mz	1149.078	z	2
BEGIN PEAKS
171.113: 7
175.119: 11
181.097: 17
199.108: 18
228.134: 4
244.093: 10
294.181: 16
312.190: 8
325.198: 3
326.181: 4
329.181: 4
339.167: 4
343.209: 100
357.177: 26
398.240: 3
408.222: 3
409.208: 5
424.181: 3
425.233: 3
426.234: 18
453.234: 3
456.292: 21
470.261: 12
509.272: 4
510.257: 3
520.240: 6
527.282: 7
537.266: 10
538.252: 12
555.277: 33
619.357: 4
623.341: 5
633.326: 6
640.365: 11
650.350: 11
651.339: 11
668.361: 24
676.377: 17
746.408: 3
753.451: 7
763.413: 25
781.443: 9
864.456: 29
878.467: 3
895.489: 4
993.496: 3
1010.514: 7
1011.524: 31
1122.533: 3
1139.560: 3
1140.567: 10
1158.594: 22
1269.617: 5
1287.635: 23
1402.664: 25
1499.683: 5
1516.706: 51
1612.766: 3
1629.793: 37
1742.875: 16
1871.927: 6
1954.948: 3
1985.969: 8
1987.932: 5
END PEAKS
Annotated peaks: 175.119 y1 +R, 343.209 y3 +PA, 456.292 y4 +I, 619.357 y5 +Y, 676.377 y6 +G, 763.413 y7 +S, 864.456 y8 +T, 1011.524 y9 +F, 1158.594 y10 +F, 1287.635 y11 +E, 1402.664 y12 +D, 1516.706 y13 +N, 1629.793 y14 +L, 1742.875 y15 +L, 1871.927 y16 +E, 1985.969 y17 +N, 199.108 b2 +PT, 312.190 b3 +I, 426.234 b4 +N, 555.277 b5 +E, 668.361 b6 +L, 781.443 b7 +L, 895.489 b8 +N, 1010.514 b9 +D, 1139.560 b10 +E, 1954.948 b17, 325.198 y3-H2O, 326.181 y3-NH3, 1499.683 y13-NH3, 1612.766 y14-NH3, 181.097 b2-H2O, 294.181 b3-H2O, 408.222 b4-H2O, 409.208 b4-NH3, 537.266 b5-H2O, 538.252 b5-NH3, 650.350 b6-H2O, 651.339 b6-NH3, 878.467 b8-NH3, 1122.533 b10-NH3, 171.113 a2, 398.240 a4, 527.282 a5, 640.365 a6, 753.451 a7, 1140.567 prec-NH3^2, 228.134 int IN, 244.093 int NE, 329.181 int TIN, 339.167 int INE-H2O, 357.177 int INE, 470.261 int INEL
Possible identities: {"PTINELLNDEFFTSGYIPAR": "99%"}
Molecular formula: C105H157N25O33 | Backbone bonds with an ion: 17 of 19 | Order not shown by the fragments: P1-T2, P18-A19

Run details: Taxon: Homo sapiens. Digest: trypsin. For these spectra the fragmentation method was HCD.